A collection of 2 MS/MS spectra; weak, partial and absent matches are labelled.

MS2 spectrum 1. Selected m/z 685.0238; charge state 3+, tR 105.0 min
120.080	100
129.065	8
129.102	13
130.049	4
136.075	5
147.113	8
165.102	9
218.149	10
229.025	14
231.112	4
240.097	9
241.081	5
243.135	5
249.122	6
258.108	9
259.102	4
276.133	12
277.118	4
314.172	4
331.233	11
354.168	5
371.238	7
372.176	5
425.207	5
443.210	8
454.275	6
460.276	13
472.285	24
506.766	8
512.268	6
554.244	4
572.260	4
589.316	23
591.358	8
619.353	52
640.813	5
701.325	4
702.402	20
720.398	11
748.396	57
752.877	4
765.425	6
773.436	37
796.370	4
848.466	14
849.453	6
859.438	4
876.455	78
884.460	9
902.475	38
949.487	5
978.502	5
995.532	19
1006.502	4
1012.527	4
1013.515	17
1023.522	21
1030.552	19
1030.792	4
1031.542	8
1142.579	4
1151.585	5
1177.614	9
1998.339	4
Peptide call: RTITFEQFQEALEELAK, probability 99%
Mods: none; Molecular formula: C92H145N23O30; Matched intensity: 84%
Labelled peaks:
| m/z | ion |
|---|---|
| 147.113 | y1 +K |
| 218.149 | y2 +A |
| 331.233 | y3 +L |
| 460.276 | y4 +E |
| 589.316 | y5 +E |
| 702.402 | y6 +L |
| 773.436 | y7 +A |
| 902.475 | y8 +E |
| 1030.552 | y9 +Q |
| 1177.614 | y10 +F |
| 371.238 | b3 +RTI |
| 472.285 | b4 +T |
| 619.353 | b5 +F |
| 748.396 | b6 +E |
| 876.455 | b7 +Q |
| 1023.522 | b8 +F |
| 512.268 | b8++ |
| 1151.585 | b9 +Q |
| 640.813 | b10++ +E |
| 129.102 | y1-H2O |
| 884.460 | y8-H2O |
| 1012.527 | y9-H2O |
| 1013.515 | y9-NH3 |
| 506.766 | y9-H2O++ |
| 454.275 | b4-H2O |
| 859.438 | b7-NH3 |
| 1006.502 | b8-NH3 |
| 591.358 | a5 |
| 720.398 | a6 |
| 995.532 | a8 |
| 231.112 | internal TF-H2O |
| 240.097 | internal EQ-H2O |
| 243.135 | internal LE |
| 249.122 | internal TF |
| 258.108 | internal EQ |
| 276.133 | internal QF |
| 277.118 | internal FE |
| 314.172 | internal EAL |
| 372.176 | internal LEE |
| 443.210 | internal EALE |
| 120.080 | imm(F) |

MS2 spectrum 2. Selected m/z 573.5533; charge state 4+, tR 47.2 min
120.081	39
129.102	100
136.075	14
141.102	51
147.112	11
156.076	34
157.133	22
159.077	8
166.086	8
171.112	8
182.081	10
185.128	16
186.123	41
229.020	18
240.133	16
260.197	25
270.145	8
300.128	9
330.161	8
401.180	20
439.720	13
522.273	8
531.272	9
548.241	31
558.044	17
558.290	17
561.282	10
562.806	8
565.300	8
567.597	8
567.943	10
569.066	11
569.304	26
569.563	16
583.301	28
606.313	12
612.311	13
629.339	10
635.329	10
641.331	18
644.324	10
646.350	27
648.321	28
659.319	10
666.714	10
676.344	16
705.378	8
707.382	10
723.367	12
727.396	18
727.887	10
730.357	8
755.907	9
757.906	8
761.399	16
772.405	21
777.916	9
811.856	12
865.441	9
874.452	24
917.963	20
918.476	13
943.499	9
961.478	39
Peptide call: K(+57.02)AISSPTVSRLTDTTKFTGSH, probability 50% / (+57.02)-KAISSPTVSRLTDTTKFTGSH, probability 25%
Too few site-determining ions to place the modification firmly.
Labelled peaks, taking the likeliest candidate:
| m/z | ion |
|---|---|
| 156.076 | y1 +H |
| 300.128 | y3 +GS |
| 401.180 | y4 +T |
| 548.241 | y5 +F |
| 676.344 | y6 +K |
| 439.720 | y8++ +TT |
| 874.452 | y16++ |
| 583.301 | y16+++ |
| 917.963 | y17++ +S |
| 612.311 | y17+++ |
| 961.478 | y18++ +S |
| 641.331 | y18+++ |
| 707.382 | b13++ |
| 757.906 | b14++ +T |
| 659.319 | y6-NH3 |
| 330.161 | y6-NH3++ |
| 865.441 | y16-H2O++ |
| 240.133 | b2-NH3 |
| 120.081 | b2-H2O++ |
| 569.304 | prec-NH3++++ |

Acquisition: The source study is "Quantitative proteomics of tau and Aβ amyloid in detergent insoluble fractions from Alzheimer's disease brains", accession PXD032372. The sample under study is from Homo sapiens. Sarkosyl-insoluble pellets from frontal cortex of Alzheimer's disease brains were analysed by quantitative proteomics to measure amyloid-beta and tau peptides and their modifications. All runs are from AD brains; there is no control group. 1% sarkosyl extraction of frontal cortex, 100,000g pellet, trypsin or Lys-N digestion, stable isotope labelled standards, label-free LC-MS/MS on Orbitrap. The sample: material: frontal cortex; clinical group: Alzheimer's disease. For digestion, Lys-N was used. How were the spectra acquired? On Orbitrap Eclipse, using HCD.